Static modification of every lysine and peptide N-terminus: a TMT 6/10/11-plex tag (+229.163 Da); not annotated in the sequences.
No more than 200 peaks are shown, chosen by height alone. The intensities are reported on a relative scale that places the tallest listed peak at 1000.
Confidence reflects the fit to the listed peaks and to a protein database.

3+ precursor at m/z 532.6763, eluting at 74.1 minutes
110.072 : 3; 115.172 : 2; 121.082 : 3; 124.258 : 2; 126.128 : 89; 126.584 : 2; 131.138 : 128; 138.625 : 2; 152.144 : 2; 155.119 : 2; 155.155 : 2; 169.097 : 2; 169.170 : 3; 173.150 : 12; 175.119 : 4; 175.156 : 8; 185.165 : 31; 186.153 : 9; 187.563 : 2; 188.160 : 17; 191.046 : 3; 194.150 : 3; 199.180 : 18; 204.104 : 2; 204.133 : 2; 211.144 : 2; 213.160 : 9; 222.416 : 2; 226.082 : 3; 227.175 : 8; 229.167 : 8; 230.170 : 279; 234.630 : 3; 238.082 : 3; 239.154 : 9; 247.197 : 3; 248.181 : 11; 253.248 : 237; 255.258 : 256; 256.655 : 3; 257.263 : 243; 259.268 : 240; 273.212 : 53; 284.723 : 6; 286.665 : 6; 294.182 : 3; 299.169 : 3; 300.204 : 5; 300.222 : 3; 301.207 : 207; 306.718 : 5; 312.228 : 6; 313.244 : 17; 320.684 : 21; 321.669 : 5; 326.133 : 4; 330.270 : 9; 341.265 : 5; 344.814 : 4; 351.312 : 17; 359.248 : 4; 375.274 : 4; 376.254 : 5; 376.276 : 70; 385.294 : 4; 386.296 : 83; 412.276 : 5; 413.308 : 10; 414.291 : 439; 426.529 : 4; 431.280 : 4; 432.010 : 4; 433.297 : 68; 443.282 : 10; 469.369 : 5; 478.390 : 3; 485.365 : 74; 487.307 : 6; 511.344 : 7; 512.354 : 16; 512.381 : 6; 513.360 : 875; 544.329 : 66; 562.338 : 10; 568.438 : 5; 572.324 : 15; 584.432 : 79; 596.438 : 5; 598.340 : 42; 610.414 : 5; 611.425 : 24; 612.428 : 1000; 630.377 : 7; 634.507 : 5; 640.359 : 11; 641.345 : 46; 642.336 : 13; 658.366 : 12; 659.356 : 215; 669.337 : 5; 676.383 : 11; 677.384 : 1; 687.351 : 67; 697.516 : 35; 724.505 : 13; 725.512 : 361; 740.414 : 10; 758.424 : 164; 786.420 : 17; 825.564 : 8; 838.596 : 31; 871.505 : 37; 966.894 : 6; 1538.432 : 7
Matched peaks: {"126.128": "reporter ion", "131.138": "reporter ion", "185.165": "internal IV-CO", "199.180": "internal LL-CO", "213.160": "internal IV", "227.175": "internal LL", "230.170": "intact tag", "273.212": "a1", "301.207": "b1", "312.228": "internal IVV", "321.669": "y4-NH3^2", "326.133": "internal VN[Ammonia-loss]E", "359.248": "y1-NH3", "376.276": "y1", "386.296": "a2", "414.291": "b2", "433.297": "y2", "485.365": "a3", "513.360": "b3", "544.329": "y3-H2O", "562.338": "y3", "584.432": "a4", "612.428": "b4", "641.345": "y4-H2O", "659.356": "y4", "697.516": "a5", "725.512": "b5", "740.414": "y5-H2O", "758.424": "y5", "838.596": "b6", "871.505": "y6"}
First choice: AIVVLLVN[Ammonia-loss]EGK [0.75]

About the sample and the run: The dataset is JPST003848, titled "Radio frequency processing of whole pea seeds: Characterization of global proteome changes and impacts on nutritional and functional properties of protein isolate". Organism of origin: Lathyrus oleraceus subsp. oleraceus. The digest was prepared with trypsin. Data acquired on Q Exactive.